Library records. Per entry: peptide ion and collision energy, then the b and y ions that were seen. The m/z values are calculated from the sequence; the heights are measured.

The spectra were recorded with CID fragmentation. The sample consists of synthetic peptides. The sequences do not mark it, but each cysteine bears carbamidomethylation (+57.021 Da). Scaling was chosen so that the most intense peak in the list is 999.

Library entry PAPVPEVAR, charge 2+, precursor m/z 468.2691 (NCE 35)
169.097 -- 224 "b2"
175.119 -- 3 "y1"
246.156 -- 2 "y2"
266.150 -- 17 "b3"
286.164 -- 71 "y5^2"
335.698 -- 3 "y6^2"
345.224 -- 10 "y3"
365.218 -- 93 "b4"
384.224 -- 999 "y7^2"
419.743 -- 72 "y8^2"
462.271 -- 2 "b5"
474.267 -- 3 "y4"
571.320 -- 525 "y5"
591.314 -- 5 "b6"
670.388 -- 22 "y6"
690.382 -- 2 "b7"
761.419 -- 3 "b8"
767.441 -- 695 "y7"
838.478 -- 16 "y8"

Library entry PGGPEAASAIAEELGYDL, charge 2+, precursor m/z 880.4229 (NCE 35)
247.129 -- 3 "y2"
309.156 -- 2 "b4"
410.192 -- 28 "y3"
438.198 -- 50 "b5"
467.214 -- 74 "y4"
509.235 -- 59 "b6"
580.273 -- 267 "b7"
580.298 -- 267 "y5"
667.305 -- 89 "b8"
709.340 -- 187 "y6"
738.342 -- 244 "b9"
838.383 -- 239 "y7"
851.426 -- 999 "b10"
909.420 -- 666 "y8"
922.463 -- 280 "b11"
1022.504 -- 250 "y9"
1051.505 -- 257 "b12"
1093.541 -- 82 "y10"
1180.548 -- 303 "b13"
1180.573 -- 303 "y11"
1251.610 -- 52 "y12"
1293.632 -- 272 "b14"
1322.647 -- 34 "y13"
1350.654 -- 196 "b15"
1451.690 -- 1 "y14"
1513.717 -- 66 "b16"
1548.743 -- 7 "y15"
1628.744 -- 15 "b17"

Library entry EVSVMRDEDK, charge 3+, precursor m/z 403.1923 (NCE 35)
131.574 -- 2 "y2^2"
147.113 -- 19 "y1"
196.095 -- 12 "y3^2"
229.118 -- 6 "b2"
253.608 -- 2 "y4^2"
262.140 -- 78 "y2"
316.150 -- 1 "b3"
331.659 -- 154 "y5^2"
391.182 -- 187 "y3"
397.179 -- 999 "y6^2"
409.197 -- 3 "b7^2"
415.219 -- 2 "b4"
446.713 -- 195 "y7^2"
490.229 -- 264 "y8^2"
506.209 -- 29 "y4"
531.232 -- 17 "b9^2"
539.763 -- 9 "y9^2"
662.310 -- 1 "y5"
702.360 -- 1 "b6"
793.351 -- 2 "y6"
817.387 -- 1 "b7"

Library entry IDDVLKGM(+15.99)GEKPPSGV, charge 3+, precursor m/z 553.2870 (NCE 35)
175.108 -- 2 "y2"
229.118 -- 92 "b2"
262.140 -- 1 "y3"
344.145 -- 67 "b3"
357.195 -- 1 "y7^2"
359.193 -- 2 "y4"
371.211 -- 1 "b7^2"
385.706 -- 3 "y8^2"
443.214 -- 43 "b4"
444.728 -- 10 "b8^2"
456.245 -- 17 "y5"
459.223 -- 3 "y9^2"
473.239 -- 4 "b9^2"
487.734 -- 23 "y10^2"
537.760 -- 6 "b10^2"
556.298 -- 1 "b5"
584.340 -- 15 "y6"
601.808 -- 4 "b11^2"
608.324 -- 465 "y12^2"
650.334 -- 1 "b12^2"
657.858 -- 135 "y13^2"
684.393 -- 7 "b6"
698.861 -- 2 "b13^2"
713.383 -- 4 "y7"
715.371 -- 999 "y14^2"
741.414 -- 6 "b7"
742.377 -- 15 "b14^2"
770.404 -- 30 "y8"
770.887 -- 30 "b15^2"
772.885 -- 453 "y15^2"
888.450 -- 3 "b8"
917.440 -- 1 "y9"
945.471 -- 1 "b9"
974.461 -- 10 "y10"
1074.514 -- 1 "b10"

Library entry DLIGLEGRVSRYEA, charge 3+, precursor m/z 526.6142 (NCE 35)
219.098 -- 3 "y2"
229.118 -- 999 "b2"
269.635 -- 11 "y4^2"
313.151 -- 14 "y5^2"
342.202 -- 490 "b3"
362.685 -- 6 "y6^2"
382.161 -- 12 "y3"
399.224 -- 96 "b4"
469.246 -- 223 "y8^2"
477.274 -- 45 "b9^2"
512.308 -- 118 "b5"
533.767 -- 302 "y9^2"
538.262 -- 16 "y4"
590.309 -- 260 "y10^2"
598.841 -- 16 "b11^2"
625.294 -- 94 "y5"
641.350 -- 59 "b6"
675.362 -- 213 "y12^2"
680.373 -- 16 "b12^2"
698.372 -- 11 "b7"
724.362 -- 70 "y6"
744.894 -- 205 "b13^2"
854.473 -- 11 "b8"
937.485 -- 1 "y8"
953.541 -- 2 "b9"

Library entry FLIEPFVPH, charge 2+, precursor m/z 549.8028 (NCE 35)
156.077 -- 4 "y1"
250.137 -- 1 "y4^2"
253.130 -- 135 "y2"
261.160 -- 509 "b2"
298.663 -- 84 "y5^2"
352.198 -- 33 "y3"
363.184 -- 8 "y6^2"
374.244 -- 217 "b3"
419.727 -- 200 "y7^2"
476.269 -- 40 "y8^2"
499.266 -- 17 "y4"
503.286 -- 553 "b4"
596.319 -- 999 "y5"
600.339 -- 15 "b5"
725.362 -- 421 "y6"
747.408 -- 28 "b6"
838.446 -- 813 "y7"
846.476 -- 98 "b7"
943.529 -- 15 "b8"
951.530 -- 10 "y8"

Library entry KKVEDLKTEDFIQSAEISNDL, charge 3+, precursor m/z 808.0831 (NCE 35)
247.129 -- 17 "y2"
257.197 -- 8 "b2"
356.266 -- 7 "b3"
357.213 -- 10 "b6^2"
361.172 -- 37 "y3"
421.261 -- 34 "b7^2"
448.204 -- 98 "y4"
485.308 -- 16 "b4"
536.306 -- 48 "b9^2"
561.288 -- 91 "y5"
593.819 -- 157 "b10^2"
600.335 -- 96 "b5"
690.330 -- 99 "y6"
713.419 -- 63 "b6"
723.896 -- 423 "b12^2"
761.368 -- 53 "y7"
787.925 -- 605 "b13^2"
831.441 -- 154 "b14^2"
841.514 -- 24 "b7"
848.400 -- 105 "y8"
855.415 -- 18 "y15^2"
866.959 -- 300 "b15^2"
911.957 -- 151 "y16^2"
931.481 -- 536 "b16^2"
942.562 -- 31 "b8"
969.471 -- 18 "y17^2"
976.458 -- 106 "y9"
988.023 -- 999 "b17^2"
1031.539 -- 190 "b18^2"
1033.992 -- 39 "y18^2"
1071.604 -- 15 "b9"
1083.526 -- 51 "y19^2"
1088.560 -- 241 "b19^2"
1089.542 -- 229 "y10"
1146.074 -- 238 "b20^2"
1147.573 -- 313 "y20^2"
1186.631 -- 11 "b10"
1236.611 -- 13 "y11"
1351.638 -- 11 "y12"
1446.784 -- 3 "b12"
1480.680 -- 5 "y13"
1574.842 -- 1 "b13"
1581.728 -- 4 "y14"

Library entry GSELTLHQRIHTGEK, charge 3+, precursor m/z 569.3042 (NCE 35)
167.092 -- 2 "y3^2"
217.616 -- 10 "y4^2"
274.103 -- 61 "b3"
276.155 -- 17 "y2"
286.145 -- 7 "y5^2"
333.177 -- 29 "y3"
387.187 -- 42 "b4"
420.738 -- 45 "y7^2"
434.225 -- 79 "y4"
484.767 -- 243 "y8^2"
488.235 -- 54 "b5"
511.773 -- 89 "b9^2"
553.297 -- 491 "y9^2"
571.283 -- 6 "y5"
601.319 -- 96 "b6"
609.839 -- 273 "y10^2"
636.844 -- 71 "b11^2"
660.363 -- 789 "y11^2"
684.367 -- 59 "y6"
687.368 -- 43 "b12^2"
715.879 -- 55 "b13^2"
716.905 -- 999 "y12^2"
738.378 -- 82 "b7"
780.400 -- 545 "b14^2"
781.426 -- 677 "y13^2"
824.942 -- 16 "y14^2"
840.469 -- 18 "y7"
866.437 -- 15 "b8"
968.527 -- 14 "y8"
1022.538 -- 7 "b9"
1105.586 -- 1 "y9"
1135.622 -- 4 "b10"
1272.681 -- 1 "b11"
1319.718 -- 1 "y11"
1430.750 -- 2 "b13"
1432.802 -- 1 "y12"

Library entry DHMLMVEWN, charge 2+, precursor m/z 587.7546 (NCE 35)
249.112 -- 1 "b4^2"
253.093 -- 14 "b2"
319.140 -- 299 "y2"
364.167 -- 1 "b6^2"
384.134 -- 18 "b3"
428.688 -- 13 "b7^2"
448.183 -- 433 "y3"
497.218 -- 100 "b4"
521.728 -- 225 "b8^2"
530.241 -- 62 "y8^2"
547.251 -- 219 "y4"
628.258 -- 310 "b5"
678.292 -- 72 "y5"
727.327 -- 999 "b6"
791.376 -- 6 "y6"
856.369 -- 763 "b7"
922.416 -- 11 "y7"
1042.448 -- 560 "b8"
1059.475 -- 1 "y8"

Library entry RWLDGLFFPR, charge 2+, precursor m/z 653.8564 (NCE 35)
272.172 -- 30 "y2"
340.200 -- 2 "y5^2"
343.188 -- 11 "b2"
371.206 -- 1 "b6^2"
419.240 -- 19 "y3"
426.224 -- 1 "y7^2"
444.740 -- 1 "b7^2"
456.272 -- 28 "b3"
518.274 -- 17 "b8^2"
566.309 -- 21 "y4"
566.801 -- 21 "b9^2"
571.299 -- 803 "b4"
575.806 -- 2 "y9^2"
628.320 -- 10 "b5"
679.393 -- 9 "y5"
736.414 -- 999 "y6"
741.404 -- 39 "b6"
851.441 -- 61 "y7"
888.473 -- 92 "b7"
964.525 -- 63 "y8"
1035.541 -- 145 "b8"
1132.594 -- 25 "b9"
1150.604 -- 141 "y9"

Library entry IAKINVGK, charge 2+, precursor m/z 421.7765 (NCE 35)
147.113 -- 37 "y1"
185.128 -- 162 "b2"
204.134 -- 77 "y2"
303.203 -- 35 "y3"
313.223 -- 52 "b3"
329.716 -- 999 "y6^2"
348.724 -- 6 "b7^2"
365.235 -- 684 "y7^2"
417.246 -- 65 "y4"
426.307 -- 22 "b4"
530.330 -- 717 "y5"
540.350 -- 31 "b5"
639.419 -- 90 "b6"
658.425 -- 881 "y6"
696.440 -- 117 "b7"
729.462 -- 385 "y7"

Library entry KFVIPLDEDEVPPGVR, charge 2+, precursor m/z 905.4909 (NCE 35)
274.187 -- 1 "y2"
276.171 -- 11 "b2"
331.209 -- 2 "y3"
375.239 -- 21 "b3"
428.262 -- 17 "y4"
471.768 -- 25 "b8^2"
488.323 -- 240 "b4"
499.251 -- 1 "y9^2"
525.314 -- 294 "y5"
529.282 -- 3 "b9^2"
585.376 -- 9 "b5"
593.803 -- 1 "b10^2"
613.307 -- 1 "y11^2"
624.383 -- 49 "y6"
643.337 -- 3 "b11^2"
661.833 -- 76 "y12^2"
698.460 -- 19 "b6"
718.375 -- 39 "y13^2"
740.390 -- 2 "b13^2"
753.425 -- 74 "y7"
767.909 -- 6 "y14^2"
813.487 -- 95 "b7"
818.435 -- 5 "b15^2"
841.443 -- 32 "y15^2"
868.452 -- 101 "y8"
942.529 -- 17 "b8"
997.495 -- 112 "y9"
1057.556 -- 47 "b9"
1112.522 -- 52 "y10"
1186.599 -- 38 "b10"
1225.606 -- 26 "y11"
1285.667 -- 213 "b11"
1322.659 -- 999 "y12"
1382.720 -- 9 "b12"
1435.743 -- 77 "y13"
1479.773 -- 1 "b13"
1534.811 -- 49 "y14"
1536.794 -- 14 "b14"
1635.863 -- 12 "b15"
1681.880 -- 19 "y15"